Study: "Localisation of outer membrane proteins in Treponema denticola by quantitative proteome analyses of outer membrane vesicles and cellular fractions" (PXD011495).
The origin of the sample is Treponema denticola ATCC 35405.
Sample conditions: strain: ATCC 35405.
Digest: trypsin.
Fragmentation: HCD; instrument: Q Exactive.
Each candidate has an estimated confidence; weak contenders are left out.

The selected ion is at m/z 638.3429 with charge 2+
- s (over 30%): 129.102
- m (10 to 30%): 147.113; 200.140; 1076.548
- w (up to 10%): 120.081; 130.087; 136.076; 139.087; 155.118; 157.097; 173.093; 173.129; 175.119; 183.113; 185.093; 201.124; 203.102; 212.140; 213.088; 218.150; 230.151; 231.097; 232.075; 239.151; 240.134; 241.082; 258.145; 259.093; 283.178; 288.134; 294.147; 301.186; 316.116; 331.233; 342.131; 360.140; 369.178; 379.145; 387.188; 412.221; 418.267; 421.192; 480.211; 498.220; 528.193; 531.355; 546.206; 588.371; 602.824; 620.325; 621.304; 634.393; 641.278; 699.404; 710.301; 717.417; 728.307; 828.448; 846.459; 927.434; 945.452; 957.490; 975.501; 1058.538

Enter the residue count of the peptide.
The peptide has 12 residues.

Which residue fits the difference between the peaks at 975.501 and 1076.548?
Gap 101.047: threonine (T), residue mass 101.048.

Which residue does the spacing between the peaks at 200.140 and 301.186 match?
The residue matching the gap of 101.046 is threonine (T), residue mass 101.048.

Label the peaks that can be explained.
147.113 -> y_1 +K | 218.150 -> y_2 +A | 331.233 -> y_3 +L | 418.267 -> y_4 +S | 531.355 -> y_5 +L | 588.371 -> y_6 +G | 717.417 -> y_7 +E | 846.459 -> y_8 +E | 975.501 -> y_9 +E | 1076.548 -> y_10 +T | 602.824 -> y_11²⁺ +K | 200.140 -> b_2 +AK | 301.186 -> b_3 +T | 945.452 -> b_9 | 1058.538 -> b_10 +L | 129.102 -> y_1-H2O | 130.087 -> y_1-NH3 | 201.124 -> y_2-NH3 | 699.404 -> y_7-H2O | 828.448 -> y_8-H2O | 957.490 -> y_9-H2O | 183.113 -> b_2-NH3 | 283.178 -> b_3-H2O | 412.221 -> b_4-H2O | 728.307 -> b_7-NH3 | 240.134 -> internal GLS-H2O | 258.145 -> internal GLS | 316.116 -> internal EEG | 342.131 -> internal TEE-H2O | 360.140 -> internal TEE | 387.188 -> internal EGLS

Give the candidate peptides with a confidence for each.
  AKTEEEGLSLAK (prob. 0.99)

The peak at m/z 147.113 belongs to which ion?
The peak at m/z 147.113 is y_1: the last residue (K), charge 1+.

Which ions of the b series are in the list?
b2, b3, b9 and b10.